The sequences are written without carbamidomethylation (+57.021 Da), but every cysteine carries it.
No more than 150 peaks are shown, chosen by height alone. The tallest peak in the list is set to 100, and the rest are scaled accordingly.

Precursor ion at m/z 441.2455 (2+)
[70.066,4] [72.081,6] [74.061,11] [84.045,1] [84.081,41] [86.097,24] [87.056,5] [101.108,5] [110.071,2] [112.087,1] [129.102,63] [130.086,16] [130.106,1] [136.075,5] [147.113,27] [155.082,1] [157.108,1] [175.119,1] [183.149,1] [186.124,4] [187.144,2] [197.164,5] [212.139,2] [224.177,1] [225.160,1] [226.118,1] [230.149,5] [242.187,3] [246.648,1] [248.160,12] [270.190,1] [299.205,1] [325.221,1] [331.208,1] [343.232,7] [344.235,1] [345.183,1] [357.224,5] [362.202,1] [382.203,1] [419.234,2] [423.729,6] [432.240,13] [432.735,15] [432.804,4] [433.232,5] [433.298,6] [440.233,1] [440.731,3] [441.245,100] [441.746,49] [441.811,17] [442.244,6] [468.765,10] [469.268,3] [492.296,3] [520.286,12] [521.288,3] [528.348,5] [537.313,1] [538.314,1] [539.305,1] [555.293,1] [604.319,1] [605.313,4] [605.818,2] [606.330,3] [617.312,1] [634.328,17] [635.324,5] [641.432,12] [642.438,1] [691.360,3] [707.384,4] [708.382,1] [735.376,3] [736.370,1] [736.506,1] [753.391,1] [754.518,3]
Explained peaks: 74.061 immonium T, 84.081 immonium K-NH3, 86.097 immonium L/I, 87.056 immonium N, 101.108 immonium K, 112.087 immonium R-NH3, 129.102 y_1-H2O, 130.086 y_1-NH3, 130.106 y_1-H2O 13C, 136.075 immonium Y, 147.113 y_1, 230.149 y_2-H2O, 248.160 y_2, 270.190 b_2, 357.224 b_3, 362.202 y_3, 432.240 precursor-H2O(2+), 432.735 precursor-NH3(2+), 433.232 precursor-NH3(2+) 13C, 441.245 precursor(2+), 441.746 precursor(2+) 13C, 442.244 precursor(2+) 13C2, 520.286 b_4, 521.288 b_4 13C, 606.330 a_5, 634.328 b_5, 707.384 a_6, 708.382 a_6 13C, 735.376 b_6
Likeliest peptide: RLSYNTK
Match confidence: 99%
Mods: none; Elemental formula: C38H64N12O12; Bonds covered: 5 of 6; Protein's organism: Nasonia vitripennis
Likely interfering peptide: KLIGKPVK, charge 2, m/z 441.81; its peaks: 242.187 b_2, 343.232 y_3, 528.348 y_5, 641.432 y_6, 736.506 b_7, 754.518 y_7

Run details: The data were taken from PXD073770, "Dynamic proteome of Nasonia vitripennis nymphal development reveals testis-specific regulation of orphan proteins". The sample was prepared from Nasonia vitripennis. The digesting enzyme was trypsin. For these measurements the instrument was Q Exactive HF.